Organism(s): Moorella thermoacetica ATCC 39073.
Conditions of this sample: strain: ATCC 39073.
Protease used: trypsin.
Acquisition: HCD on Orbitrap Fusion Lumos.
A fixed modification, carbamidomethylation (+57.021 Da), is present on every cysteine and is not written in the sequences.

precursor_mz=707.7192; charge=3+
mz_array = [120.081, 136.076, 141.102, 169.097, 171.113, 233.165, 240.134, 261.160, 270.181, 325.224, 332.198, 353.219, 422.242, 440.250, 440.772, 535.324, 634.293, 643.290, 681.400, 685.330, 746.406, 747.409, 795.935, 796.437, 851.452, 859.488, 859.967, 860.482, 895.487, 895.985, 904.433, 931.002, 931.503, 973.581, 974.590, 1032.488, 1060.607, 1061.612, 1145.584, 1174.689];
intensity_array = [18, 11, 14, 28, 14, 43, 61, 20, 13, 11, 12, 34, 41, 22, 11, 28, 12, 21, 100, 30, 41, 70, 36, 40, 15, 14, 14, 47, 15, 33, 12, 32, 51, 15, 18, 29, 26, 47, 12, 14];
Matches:
  FIAAQGGDPAVVDRPELLPR (90%)
Formula: C95H153N27O28
Calculated monoisotopic mass: 2120.1378 Da
Matched intensity: 37%
Bonds covered: 6 of 19
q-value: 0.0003
Residues the ladder does not order: F1-I2, G6-D8, P9-D13, R14-R20
Peak annotations: [(681.40, "y12++"), (931.50, "y18++ iso1"), (233.17, "a2"), (796.44, "y15++ iso1"), (795.94, "y15++"), (931.00, "y18++"), (261.16, "b2"), (120.08, "immonium F"), (895.49, "y17++"), (851.45, "y16-NH3++"), (859.97, "y16++"), (270.18, "AVV internal"), (332.20, "b3"), (440.77, "y7++")]